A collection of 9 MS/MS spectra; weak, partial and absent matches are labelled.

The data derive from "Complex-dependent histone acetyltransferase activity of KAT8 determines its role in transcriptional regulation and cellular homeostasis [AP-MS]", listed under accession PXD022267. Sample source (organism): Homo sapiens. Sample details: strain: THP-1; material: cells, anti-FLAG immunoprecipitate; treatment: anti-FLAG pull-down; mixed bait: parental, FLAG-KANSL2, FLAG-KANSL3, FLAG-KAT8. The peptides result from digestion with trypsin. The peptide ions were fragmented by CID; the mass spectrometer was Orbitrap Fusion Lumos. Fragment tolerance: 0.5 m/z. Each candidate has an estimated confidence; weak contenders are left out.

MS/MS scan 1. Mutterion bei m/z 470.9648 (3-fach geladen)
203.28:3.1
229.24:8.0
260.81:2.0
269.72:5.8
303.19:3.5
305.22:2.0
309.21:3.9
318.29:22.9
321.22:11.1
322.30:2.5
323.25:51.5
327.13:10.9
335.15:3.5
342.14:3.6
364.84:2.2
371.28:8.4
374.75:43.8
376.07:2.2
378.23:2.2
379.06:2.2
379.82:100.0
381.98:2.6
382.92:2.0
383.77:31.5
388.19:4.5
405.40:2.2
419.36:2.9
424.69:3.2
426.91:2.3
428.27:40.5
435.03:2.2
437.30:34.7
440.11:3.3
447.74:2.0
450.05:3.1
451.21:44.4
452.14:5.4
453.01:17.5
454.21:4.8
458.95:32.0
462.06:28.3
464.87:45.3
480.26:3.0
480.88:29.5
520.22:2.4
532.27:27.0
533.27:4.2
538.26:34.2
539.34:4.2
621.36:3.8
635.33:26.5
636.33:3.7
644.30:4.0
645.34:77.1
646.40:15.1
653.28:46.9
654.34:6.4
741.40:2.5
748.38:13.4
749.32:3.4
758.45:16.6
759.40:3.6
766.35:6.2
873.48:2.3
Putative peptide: [+304.2071]-NLLLDSK[+304.2071]
ID confidence: 0.99
Marked peaks: {"451.21": "y1", "538.26": "y2", "653.28": "y3", "327.13": "y3^2+", "766.35": "y4", "383.77": "y4^2+", "532.27": "b2", "645.34": "b3", "323.25": "b3^2+", "758.45": "b4", "379.82": "b4^2+", "873.48": "b5", "437.30": "b5^2+", "480.88": "b6^2+", "520.22": "y2-H2O", "635.33": "y3-H2O", "748.38": "y4-H2O", "428.27": "b5-H2O^2+", "464.87": "precursor-H2O^3+", "452.14": "y1 isotope", "533.27": "b2 isotope", "539.34": "y2 isotope", "646.40": "b3 isotope", "654.34": "y3 isotope", "759.40": "b4 isotope"}

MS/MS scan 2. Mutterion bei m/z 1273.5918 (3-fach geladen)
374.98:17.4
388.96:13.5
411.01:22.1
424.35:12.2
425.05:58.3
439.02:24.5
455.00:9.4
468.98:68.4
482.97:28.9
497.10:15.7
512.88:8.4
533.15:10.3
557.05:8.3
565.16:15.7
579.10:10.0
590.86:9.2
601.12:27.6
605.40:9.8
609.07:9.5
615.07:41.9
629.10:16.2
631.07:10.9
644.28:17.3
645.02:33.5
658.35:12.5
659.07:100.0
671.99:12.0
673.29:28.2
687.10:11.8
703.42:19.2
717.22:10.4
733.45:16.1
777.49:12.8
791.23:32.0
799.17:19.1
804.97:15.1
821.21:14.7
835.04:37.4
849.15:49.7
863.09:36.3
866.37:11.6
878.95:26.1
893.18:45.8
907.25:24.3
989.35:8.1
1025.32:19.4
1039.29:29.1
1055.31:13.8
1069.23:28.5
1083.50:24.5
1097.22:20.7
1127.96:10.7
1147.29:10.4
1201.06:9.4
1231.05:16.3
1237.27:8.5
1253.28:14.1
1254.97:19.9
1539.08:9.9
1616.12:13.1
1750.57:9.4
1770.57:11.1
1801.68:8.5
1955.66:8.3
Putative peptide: [+304.2071]-VWEAQMWTCERWPTLSGRCQTGCWSPDGSR as its M+1 isotope
ID confidence: 0.55
Marked peaks: {"907.25": "y8", "482.97": "y9^2+", "799.17": "y15^2+", "863.09": "b11^2+", "1055.31": "b14^2+", "1750.57": "b27^2+", "533.15": "y15^3+ or y10^2+"}

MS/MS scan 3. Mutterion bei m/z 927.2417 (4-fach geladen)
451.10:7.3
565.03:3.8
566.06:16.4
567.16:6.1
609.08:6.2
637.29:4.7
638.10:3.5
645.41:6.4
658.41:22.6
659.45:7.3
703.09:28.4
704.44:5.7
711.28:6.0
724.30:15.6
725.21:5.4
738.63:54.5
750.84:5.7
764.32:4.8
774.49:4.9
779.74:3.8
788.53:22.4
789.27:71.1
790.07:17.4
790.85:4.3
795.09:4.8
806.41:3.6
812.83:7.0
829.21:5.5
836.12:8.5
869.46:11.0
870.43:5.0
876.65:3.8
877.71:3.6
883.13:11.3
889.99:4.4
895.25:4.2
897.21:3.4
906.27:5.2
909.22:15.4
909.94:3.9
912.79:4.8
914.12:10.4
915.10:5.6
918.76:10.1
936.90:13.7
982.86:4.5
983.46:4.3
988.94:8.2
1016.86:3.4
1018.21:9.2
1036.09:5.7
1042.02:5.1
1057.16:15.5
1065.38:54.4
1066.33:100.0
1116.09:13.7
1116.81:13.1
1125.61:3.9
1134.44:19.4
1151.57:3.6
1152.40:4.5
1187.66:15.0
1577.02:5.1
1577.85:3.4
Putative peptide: [+304.2071]-IFPPETSASVAATPPPSTASAPAAVNSSASADK[+304.2071]
ID confidence: 0.90
Marked peaks: {"637.29": "y3", "724.30": "y4", "876.65": "y16^2+", "1065.38": "y20^2+", "1116.09": "y21^2+", "1151.57": "y22^2+", "703.09": "b11^2+", "738.63": "b12^2+", "1577.02": "b13", "789.27": "b13^2+", "725.21": "y4 isotope", "1577.85": "b13 isotope"}

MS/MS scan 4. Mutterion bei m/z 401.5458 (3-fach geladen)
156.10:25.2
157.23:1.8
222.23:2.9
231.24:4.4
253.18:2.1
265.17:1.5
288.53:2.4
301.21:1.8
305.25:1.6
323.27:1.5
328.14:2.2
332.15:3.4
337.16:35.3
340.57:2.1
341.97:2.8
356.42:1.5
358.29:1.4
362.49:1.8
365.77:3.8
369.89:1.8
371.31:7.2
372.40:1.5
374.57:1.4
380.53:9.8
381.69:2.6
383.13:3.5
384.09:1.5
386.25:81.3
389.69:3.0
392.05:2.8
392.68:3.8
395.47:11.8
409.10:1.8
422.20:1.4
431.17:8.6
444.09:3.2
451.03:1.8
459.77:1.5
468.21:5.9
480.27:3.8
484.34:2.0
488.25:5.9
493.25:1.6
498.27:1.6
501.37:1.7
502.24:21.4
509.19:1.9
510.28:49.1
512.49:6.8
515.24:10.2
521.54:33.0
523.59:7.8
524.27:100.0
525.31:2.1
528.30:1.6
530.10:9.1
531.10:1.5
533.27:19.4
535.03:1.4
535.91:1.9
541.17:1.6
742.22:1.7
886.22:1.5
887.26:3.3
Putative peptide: [+304.2071]-RPDSTWH
ID confidence: 0.99
Marked peaks: {"156.10": "y1", "341.97": "y2", "222.23": "y3^2+", "530.10": "y4", "231.24": "b1^2+", "337.16": "b3^2+", "380.53": "b4^2+", "431.17": "b5^2+", "524.27": "b6^2+", "515.24": "b6-H2O^2+", "395.47": "precursor-H2O^3+", "531.10": "y4 isotope"}

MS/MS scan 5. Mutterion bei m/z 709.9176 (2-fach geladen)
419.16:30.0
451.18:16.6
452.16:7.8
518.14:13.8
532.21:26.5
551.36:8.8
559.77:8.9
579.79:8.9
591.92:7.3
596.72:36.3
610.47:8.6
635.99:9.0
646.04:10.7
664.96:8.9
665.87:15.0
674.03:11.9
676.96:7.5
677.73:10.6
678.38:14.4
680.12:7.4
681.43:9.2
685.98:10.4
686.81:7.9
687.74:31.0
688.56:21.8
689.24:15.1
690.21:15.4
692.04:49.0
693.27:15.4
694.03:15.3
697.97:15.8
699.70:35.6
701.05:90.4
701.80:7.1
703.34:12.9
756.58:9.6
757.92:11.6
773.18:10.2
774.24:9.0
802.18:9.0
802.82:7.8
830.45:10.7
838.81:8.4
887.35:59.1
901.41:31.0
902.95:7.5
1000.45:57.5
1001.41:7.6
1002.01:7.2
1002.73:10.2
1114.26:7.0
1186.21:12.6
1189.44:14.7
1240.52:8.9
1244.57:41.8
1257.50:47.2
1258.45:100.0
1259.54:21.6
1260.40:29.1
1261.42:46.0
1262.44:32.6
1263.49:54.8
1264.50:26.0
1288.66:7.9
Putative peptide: [+304.2071]-NLGGGVVTIER
ID confidence: 0.99
Marked peaks: {"518.14": "y4", "830.45": "y8", "887.35": "y9", "1000.45": "y10", "419.16": "b1", "532.21": "b2", "703.34": "b5", "901.41": "b7", "1244.57": "b10", "701.05": "precursor-H2O^2+", "1001.41": "y10 isotope"}

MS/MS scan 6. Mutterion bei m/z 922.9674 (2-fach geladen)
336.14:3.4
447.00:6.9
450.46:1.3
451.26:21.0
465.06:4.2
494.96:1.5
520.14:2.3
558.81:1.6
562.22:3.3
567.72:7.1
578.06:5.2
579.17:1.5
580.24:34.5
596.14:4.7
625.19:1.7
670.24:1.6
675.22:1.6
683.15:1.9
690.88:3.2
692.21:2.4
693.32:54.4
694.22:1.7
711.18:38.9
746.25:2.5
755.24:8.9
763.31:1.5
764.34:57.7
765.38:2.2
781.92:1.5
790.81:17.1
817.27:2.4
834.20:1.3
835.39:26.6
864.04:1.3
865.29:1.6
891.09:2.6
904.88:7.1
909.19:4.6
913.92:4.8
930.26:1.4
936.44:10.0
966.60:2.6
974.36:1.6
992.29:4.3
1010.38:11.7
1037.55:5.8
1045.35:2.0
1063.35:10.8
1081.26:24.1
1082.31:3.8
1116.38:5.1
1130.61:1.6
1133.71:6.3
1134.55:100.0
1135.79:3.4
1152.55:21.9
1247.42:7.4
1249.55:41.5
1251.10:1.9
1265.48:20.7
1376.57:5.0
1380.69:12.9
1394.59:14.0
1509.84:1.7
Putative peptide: TYAEMDPTTAALEK[+304.2071]
ID confidence: 0.99
Marked peaks: {"451.26": "y1", "580.24": "y2", "693.32": "y3", "764.34": "y4", "835.39": "y5", "936.44": "y6", "1037.55": "y7", "1134.55": "y8", "567.72": "y8^2+", "1249.55": "y9", "1380.69": "y10", "690.88": "y10^2+", "755.24": "y11^2+", "790.81": "y12^2+", "336.14": "b3", "465.06": "b4", "596.14": "b5", "711.18": "b6", "909.19": "b8", "1010.38": "b9", "1081.26": "b10", "1152.55": "b11", "1265.48": "b12", "1394.59": "b13", "562.22": "y2-H2O", "447.00": "b4-H2O", "578.06": "b5-H2O", "992.29": "b9-H2O", "1063.35": "b10-H2O", "1247.42": "b12-H2O", "1376.57": "b13-H2O", "913.92": "precursor-H2O^2+", "579.17": "b5-H2O isotope", "694.22": "y3 isotope", "765.38": "y4 isotope", "1082.31": "b10 isotope"}

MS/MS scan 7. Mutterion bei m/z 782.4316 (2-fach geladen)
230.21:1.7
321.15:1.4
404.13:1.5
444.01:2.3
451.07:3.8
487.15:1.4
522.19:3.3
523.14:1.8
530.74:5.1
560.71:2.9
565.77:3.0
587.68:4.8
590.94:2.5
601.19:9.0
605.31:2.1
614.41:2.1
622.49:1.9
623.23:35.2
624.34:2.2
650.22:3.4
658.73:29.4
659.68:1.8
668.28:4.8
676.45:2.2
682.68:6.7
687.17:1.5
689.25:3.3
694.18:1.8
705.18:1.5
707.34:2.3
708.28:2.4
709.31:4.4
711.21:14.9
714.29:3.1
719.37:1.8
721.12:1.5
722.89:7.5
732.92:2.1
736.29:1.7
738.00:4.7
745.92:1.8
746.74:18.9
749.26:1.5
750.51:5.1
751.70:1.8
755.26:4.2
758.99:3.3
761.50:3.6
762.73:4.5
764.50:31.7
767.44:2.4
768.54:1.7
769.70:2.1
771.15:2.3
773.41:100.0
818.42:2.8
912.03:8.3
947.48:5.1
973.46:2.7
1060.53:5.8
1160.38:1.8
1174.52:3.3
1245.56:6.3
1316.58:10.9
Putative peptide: [+304.2071]-VLTAEELNAAQT
ID confidence: 0.99
Marked peaks: {"689.25": "b4", "818.42": "b5", "947.48": "b6", "1060.53": "b7", "1174.52": "b8", "1245.56": "b9", "1316.58": "b10", "601.19": "b3-NH3", "773.41": "precursor-H2O^2+"}

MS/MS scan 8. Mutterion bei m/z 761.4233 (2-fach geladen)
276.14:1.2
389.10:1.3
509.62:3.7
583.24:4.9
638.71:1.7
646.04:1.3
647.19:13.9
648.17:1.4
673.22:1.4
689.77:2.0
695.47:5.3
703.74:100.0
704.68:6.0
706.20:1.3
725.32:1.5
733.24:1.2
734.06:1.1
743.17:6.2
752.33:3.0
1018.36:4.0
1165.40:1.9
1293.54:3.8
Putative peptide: [+304.2071]-SVGWGNIFQLP
ID confidence: 0.90
Marked peaks: {"1018.36": "b7", "1165.40": "b8", "1293.54": "b9", "647.19": "b9^2+", "752.33": "precursor-H2O^2+"}

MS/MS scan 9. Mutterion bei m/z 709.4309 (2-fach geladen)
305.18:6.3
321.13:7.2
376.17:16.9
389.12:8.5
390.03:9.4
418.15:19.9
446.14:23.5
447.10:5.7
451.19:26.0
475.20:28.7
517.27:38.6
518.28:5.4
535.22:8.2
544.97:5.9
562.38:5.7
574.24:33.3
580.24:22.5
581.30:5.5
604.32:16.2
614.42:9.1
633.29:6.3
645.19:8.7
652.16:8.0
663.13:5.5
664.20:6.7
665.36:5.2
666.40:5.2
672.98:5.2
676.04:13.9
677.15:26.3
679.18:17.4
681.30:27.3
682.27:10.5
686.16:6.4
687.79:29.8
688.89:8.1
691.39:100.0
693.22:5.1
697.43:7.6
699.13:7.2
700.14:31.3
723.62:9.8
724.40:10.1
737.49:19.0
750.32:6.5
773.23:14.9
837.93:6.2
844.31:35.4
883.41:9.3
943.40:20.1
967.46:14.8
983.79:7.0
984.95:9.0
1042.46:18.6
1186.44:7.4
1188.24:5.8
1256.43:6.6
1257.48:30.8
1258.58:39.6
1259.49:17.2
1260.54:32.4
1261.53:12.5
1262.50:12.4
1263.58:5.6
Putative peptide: [+304.2071]-AVVYTEK[+304.2071]
ID confidence: 0.99
Marked peaks: {"451.19": "y1", "580.24": "y2", "681.30": "y3", "844.31": "y4", "943.40": "y5", "1042.46": "y6", "376.17": "b1", "475.20": "b2", "574.24": "b3", "737.49": "b4", "967.46": "b6", "562.38": "y2-H2O", "664.20": "y3-NH3", "700.14": "precursor-H2O^2+", "581.30": "y2 isotope", "682.27": "y3 isotope"}